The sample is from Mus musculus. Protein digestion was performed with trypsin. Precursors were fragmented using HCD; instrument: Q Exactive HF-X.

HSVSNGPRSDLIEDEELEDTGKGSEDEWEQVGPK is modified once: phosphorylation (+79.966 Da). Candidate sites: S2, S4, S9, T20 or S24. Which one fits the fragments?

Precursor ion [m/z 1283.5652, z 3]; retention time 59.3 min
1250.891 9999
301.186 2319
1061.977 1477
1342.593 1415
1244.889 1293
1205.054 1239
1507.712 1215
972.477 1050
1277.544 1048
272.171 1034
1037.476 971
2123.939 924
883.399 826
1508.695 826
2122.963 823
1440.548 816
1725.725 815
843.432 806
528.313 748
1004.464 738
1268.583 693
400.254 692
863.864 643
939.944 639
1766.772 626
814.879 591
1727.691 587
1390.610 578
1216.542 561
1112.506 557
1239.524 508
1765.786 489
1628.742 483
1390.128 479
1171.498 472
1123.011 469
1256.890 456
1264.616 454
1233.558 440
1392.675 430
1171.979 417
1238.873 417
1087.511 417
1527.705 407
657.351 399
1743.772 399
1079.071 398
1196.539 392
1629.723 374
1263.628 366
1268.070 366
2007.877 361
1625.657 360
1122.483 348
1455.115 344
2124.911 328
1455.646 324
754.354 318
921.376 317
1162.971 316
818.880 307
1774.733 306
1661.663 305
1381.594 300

The modified residue is S24: HSVSNGPRSDLIEDEELEDTGKGS[Phospho]EDEWEQVGPK. The ions b20^2 at 1112.506, b22^2 at 1205.054 and y12 at 1440.548 fit S24 and not T20. The evidence from b19^2 at 1061.977, b22^2 at 1205.054 and b14 at 1507.712 fits S24 and not S9. The ion evidence from b19^2 at 1061.977, b22^2 at 1205.054 and b14 at 1507.712 matches a modified S24 and not a modification on S4.

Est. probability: 0.98
Assigned peaks: 301.186 is y3, 400.254 is y4, 528.313 is y5, 657.351 is y6, 754.354 is b14^2, 814.879 is y15-H3PO4^2, 818.880 is b15^2, 843.432 is y7, 863.864 is y15^2, 883.399 is b16^2, 921.376 is y16^2, 939.944 is b17^2, 972.477 is y8, 1004.464 is b18^2, 1037.476 is b10, 1061.977 is b19^2, 1087.511 is y9, 1112.506 is b20^2, 1122.483 is y20-H3PO4^2, 1162.971 is y20-NH3^2, 1171.498 is y20^2, 1196.539 is b22-NH3^2, 1205.054 is b22^2, 1216.542 is y10, 1233.558 is b23^2, 1250.891 is parent-H3PO4^3, 1263.628 is b12, 1268.070 is b24-H3PO4^2, 1268.583 is b24-H3PO4^2 isotope, 1277.544 is parent-H2O^3, 1342.593 is y12-H3PO4, 1381.594 is b25^2, 1390.128 is b26-H3PO4^2, 1392.675 is b13, 1440.548 is y12, 1455.115 is y25-H2O^2, 1507.712 is b14, 1527.705 is y14-H3PO4, 1625.657 is y14, 1628.742 is y15-H3PO4, 1743.772 is y16-H3PO4, 1765.786 is b16, 1774.733 is b31^2, 2122.963 is b19